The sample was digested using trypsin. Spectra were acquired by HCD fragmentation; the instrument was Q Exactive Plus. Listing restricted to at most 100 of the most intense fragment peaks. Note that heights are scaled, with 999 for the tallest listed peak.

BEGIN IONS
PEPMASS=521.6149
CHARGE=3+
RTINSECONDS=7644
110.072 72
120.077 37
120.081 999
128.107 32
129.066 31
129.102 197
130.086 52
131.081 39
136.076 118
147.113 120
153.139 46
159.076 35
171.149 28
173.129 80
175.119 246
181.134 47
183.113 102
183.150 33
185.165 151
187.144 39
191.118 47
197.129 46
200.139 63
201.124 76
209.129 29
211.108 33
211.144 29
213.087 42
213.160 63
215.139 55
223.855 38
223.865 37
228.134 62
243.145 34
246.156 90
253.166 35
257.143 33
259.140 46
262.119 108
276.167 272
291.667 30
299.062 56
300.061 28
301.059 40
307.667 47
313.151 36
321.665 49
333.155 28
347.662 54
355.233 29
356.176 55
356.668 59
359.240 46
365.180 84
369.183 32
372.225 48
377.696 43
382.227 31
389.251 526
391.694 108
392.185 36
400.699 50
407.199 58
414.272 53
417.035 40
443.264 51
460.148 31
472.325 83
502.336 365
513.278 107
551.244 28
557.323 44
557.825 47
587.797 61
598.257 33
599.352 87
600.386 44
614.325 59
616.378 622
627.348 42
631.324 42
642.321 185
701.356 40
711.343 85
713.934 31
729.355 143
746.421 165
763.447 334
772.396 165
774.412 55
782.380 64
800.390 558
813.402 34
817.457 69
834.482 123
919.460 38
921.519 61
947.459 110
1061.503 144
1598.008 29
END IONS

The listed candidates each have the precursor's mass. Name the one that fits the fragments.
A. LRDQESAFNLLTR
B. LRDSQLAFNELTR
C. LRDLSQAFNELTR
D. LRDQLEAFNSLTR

(A)
In terms of matched b and y ions, the counts are 20 for A, 4 for B, 4 for C and 6 for D.

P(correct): 0.99
Ions assigned: 120.081 (F immonium), 131.081 (SA-CO internal), 159.076 (SA internal), 175.119 (y1), 187.144 (LT-CO internal), 197.129 (LT-H2O internal), 200.139 (NL-CO internal), 215.139 (LT internal), 228.134 (NL internal), 253.166 (b2-NH3), 257.143 (b4²⁺), 259.140 (y2-NH3), 262.119 (FN internal), 276.167 (y2), 313.151 (b5-NH3²⁺), 321.665 (b5²⁺), 333.155 (AFN internal), 356.176 (b6-H2O²⁺), 356.668 (b6-NH3²⁺), 365.180 (b6²⁺), 372.225 (y3-NH3), 382.227 (y6²⁺), 389.251 (y3), 391.694 (b7-H2O²⁺), 392.185 (b7-NH3²⁺), 400.699 (b7²⁺), 502.336 (y4), 513.278 (b4), 587.797 (b10²⁺), 599.352 (y5-NH3), 614.325 (a5), 616.378 (y5), 642.321 (b5), 701.356 (a6), 711.343 (b6-H2O), 729.355 (b6), 746.421 (y6-NH3), 763.447 (y6), 772.396 (a7), 782.380 (b7-H2O), 800.390 (b7), 817.457 (y7-NH3), 834.482 (y7), 919.460 (a8), 921.519 (y8), 947.459 (b8), 1061.503 (b9)